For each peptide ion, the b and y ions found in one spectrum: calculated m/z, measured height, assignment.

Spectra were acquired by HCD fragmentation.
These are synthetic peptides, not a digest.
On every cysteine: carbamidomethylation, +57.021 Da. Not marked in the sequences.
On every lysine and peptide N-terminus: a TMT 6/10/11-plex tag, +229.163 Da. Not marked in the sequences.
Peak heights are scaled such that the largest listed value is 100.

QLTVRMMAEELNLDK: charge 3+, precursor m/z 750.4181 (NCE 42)
{"mz": 358.229, "i": 26} = b1+
{"mz": 376.276, "i": 100} = y1+
{"mz": 414.269, "i": 11} = b5++
{"mz": 471.313, "i": 11} = b2+
{"mz": 491.303, "i": 27} = y2+
{"mz": 545.309, "i": 4} = b7++
{"mz": 572.361, "i": 17} = b3+
{"mz": 604.387, "i": 13} = y3+
{"mz": 645.349, "i": 16} = b9++
{"mz": 646.342, "i": 4} = y9++
{"mz": 671.429, "i": 10} = b4+
{"mz": 709.870, "i": 25} = b10++
{"mz": 718.430, "i": 17} = y4+
{"mz": 766.412, "i": 5} = b11++
{"mz": 823.434, "i": 12} = b12++
{"mz": 831.514, "i": 6} = y5+
{"mz": 937.489, "i": 6} = b14++
{"mz": 946.513, "i": 3} = y14++
{"mz": 960.556, "i": 4} = y6+
{"mz": 1089.599, "i": 4} = y7+
{"mz": 1289.691, "i": 4} = b9+
{"mz": 1418.733, "i": 4} = b10+

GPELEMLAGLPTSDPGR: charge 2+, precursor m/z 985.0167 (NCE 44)
{"mz": 175.119, "i": 23} = y1+
{"mz": 232.140, "i": 1} = y2+
{"mz": 287.192, "i": 8} = b1+
{"mz": 329.193, "i": 100} = y3+
{"mz": 384.244, "i": 1} = b2+
{"mz": 513.287, "i": 15} = b3+
{"mz": 626.371, "i": 7} = b4+
{"mz": 729.353, "i": 2} = y7+
{"mz": 755.414, "i": 18} = b5+
{"mz": 886.454, "i": 14} = b6+
{"mz": 899.458, "i": 1} = y9+
{"mz": 970.495, "i": 1} = y10+
{"mz": 999.538, "i": 6} = b7+
{"mz": 1070.575, "i": 4} = b8+
{"mz": 1127.597, "i": 6} = b9+
{"mz": 1240.681, "i": 1} = b10+

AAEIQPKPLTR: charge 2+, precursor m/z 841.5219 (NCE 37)
{"mz": 175.119, "i": 42} = y1+
{"mz": 276.167, "i": 7} = y2+
{"mz": 301.207, "i": 50} = b1+
{"mz": 372.244, "i": 35} = b2+
{"mz": 470.811, "i": 11} = y6++
{"mz": 486.303, "i": 34} = y4+
{"mz": 501.287, "i": 100} = b3+
{"mz": 598.874, "i": 21} = b7++
{"mz": 614.371, "i": 40} = b4+
{"mz": 691.422, "i": 7} = y10++
{"mz": 703.942, "i": 10} = b9++
{"mz": 742.430, "i": 49} = b5+
{"mz": 754.466, "i": 8} = b10++
{"mz": 843.561, "i": 5} = y5+
{"mz": 940.614, "i": 66} = y6+
{"mz": 1068.673, "i": 23} = y7+
{"mz": 1181.757, "i": 39} = y8+
{"mz": 1196.740, "i": 6} = b7+
{"mz": 1310.799, "i": 18} = y9+
{"mz": 1381.836, "i": 41} = y10+
{"mz": 1507.925, "i": 8} = b10+

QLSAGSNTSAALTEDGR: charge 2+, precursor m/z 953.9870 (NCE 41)
{"mz": 175.119, "i": 18} = y1+
{"mz": 232.140, "i": 100} = y2+
{"mz": 347.167, "i": 12} = y3+
{"mz": 358.229, "i": 69} = b1+
{"mz": 471.313, "i": 23} = b2+
{"mz": 476.210, "i": 4} = y4+
{"mz": 558.345, "i": 23} = b3+
{"mz": 577.258, "i": 6} = y5+
{"mz": 629.382, "i": 10} = b4+
{"mz": 686.403, "i": 8} = b5+
{"mz": 690.342, "i": 5} = y6+
{"mz": 761.379, "i": 6} = y7+
{"mz": 773.435, "i": 7} = b6+
{"mz": 832.416, "i": 4} = y8+
{"mz": 887.478, "i": 11} = b7+
{"mz": 919.448, "i": 5} = y9+
{"mz": 988.526, "i": 3} = b8+
{"mz": 1075.558, "i": 4} = b9+
{"mz": 1134.539, "i": 2} = y11+
{"mz": 1146.595, "i": 4} = b10+
{"mz": 1217.632, "i": 5} = b11+
{"mz": 1278.592, "i": 6} = y13+
{"mz": 1349.629, "i": 3} = y14+
{"mz": 1436.661, "i": 5} = y15+
{"mz": 1549.745, "i": 6} = y16+

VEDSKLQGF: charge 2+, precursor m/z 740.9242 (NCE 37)
{"mz": 166.086, "i": 5} = y1+
{"mz": 223.108, "i": 2} = y2+
{"mz": 329.239, "i": 41} = b1+
{"mz": 351.166, "i": 2} = y3+
{"mz": 458.281, "i": 30} = b2+
{"mz": 509.303, "i": 41} = b5++
{"mz": 565.845, "i": 39} = b6++
{"mz": 573.308, "i": 100} = b3+
{"mz": 629.874, "i": 60} = b7++
{"mz": 658.385, "i": 20} = b8++
{"mz": 660.340, "i": 13} = b4+
{"mz": 821.508, "i": 9} = y5+
{"mz": 908.540, "i": 47} = y6+
{"mz": 1017.598, "i": 4} = b5+
{"mz": 1023.567, "i": 13} = y7+
{"mz": 1152.610, "i": 23} = y8+

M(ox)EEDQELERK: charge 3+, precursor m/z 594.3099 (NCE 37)
{"mz": 266.692, "i": 16} = y2++
{"mz": 331.213, "i": 2} = y3++
{"mz": 376.276, "i": 18} = y1+
{"mz": 377.206, "i": 2} = b1+
{"mz": 387.755, "i": 27} = y4++
{"mz": 452.277, "i": 2} = y5++
{"mz": 506.248, "i": 2} = b2+
{"mz": 516.306, "i": 100} = y6++
{"mz": 532.377, "i": 3} = y2+
{"mz": 635.291, "i": 4} = b3+
{"mz": 638.341, "i": 13} = y8++
{"mz": 661.419, "i": 1} = y3+
{"mz": 702.862, "i": 21} = y9++
{"mz": 750.318, "i": 10} = b4+
{"mz": 774.503, "i": 1} = y4+
{"mz": 878.376, "i": 3} = b5+
{"mz": 1007.419, "i": 5} = b6+

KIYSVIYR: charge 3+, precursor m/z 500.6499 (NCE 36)
{"mz": 175.119, "i": 64} = y1+
{"mz": 294.218, "i": 29} = b1++
{"mz": 338.182, "i": 6} = y2+
{"mz": 350.760, "i": 19} = b2++
{"mz": 432.291, "i": 22} = b3++
{"mz": 451.266, "i": 7} = y3+
{"mz": 475.807, "i": 73} = b4++
{"mz": 525.342, "i": 100} = b5++
{"mz": 550.335, "i": 7} = y4+
{"mz": 581.884, "i": 55} = b6++
{"mz": 587.428, "i": 5} = b1+
{"mz": 637.367, "i": 24} = y5+
{"mz": 663.415, "i": 15} = b7++
{"mz": 800.430, "i": 28} = y6+
{"mz": 863.576, "i": 2} = b3+
{"mz": 913.514, "i": 22} = y7+
{"mz": 950.608, "i": 6} = b4+
{"mz": 1049.676, "i": 8} = b5+
{"mz": 1162.760, "i": 2} = b6+

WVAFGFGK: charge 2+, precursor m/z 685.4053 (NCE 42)
{"mz": 376.276, "i": 19} = y1+
{"mz": 416.250, "i": 100} = b1+
{"mz": 433.297, "i": 34} = y2+
{"mz": 515.318, "i": 51} = b2+
{"mz": 580.366, "i": 16} = y3+
{"mz": 586.355, "i": 39} = b3+
{"mz": 637.387, "i": 35} = y4+
{"mz": 733.423, "i": 11} = b4+
{"mz": 784.456, "i": 24} = y5+
{"mz": 790.445, "i": 11} = b5+
{"mz": 855.493, "i": 28} = y6+
{"mz": 937.513, "i": 4} = b6+
{"mz": 954.561, "i": 16} = y7+
{"mz": 994.535, "i": 2} = b7+

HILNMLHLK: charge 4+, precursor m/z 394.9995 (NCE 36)
{"mz": 184.118, "i": 11} = b1++
{"mz": 240.660, "i": 2} = b2++
{"mz": 297.202, "i": 5} = b3++
{"mz": 313.713, "i": 28} = y3++
{"mz": 354.224, "i": 36} = b4++
{"mz": 367.229, "i": 100} = b1+
{"mz": 370.255, "i": 4} = y4++
{"mz": 376.276, "i": 66} = y1+
{"mz": 419.744, "i": 3} = b5++
{"mz": 435.775, "i": 2} = y5++
{"mz": 480.313, "i": 30} = b2+
{"mz": 489.360, "i": 71} = y2+
{"mz": 492.797, "i": 3} = y6++
{"mz": 549.339, "i": 2} = y7++
{"mz": 593.397, "i": 7} = b3+
{"mz": 626.419, "i": 29} = y3+
{"mz": 707.440, "i": 20} = b4+
{"mz": 739.503, "i": 6} = y4+
{"mz": 838.481, "i": 7} = b5+
{"mz": 951.565, "i": 2} = b6+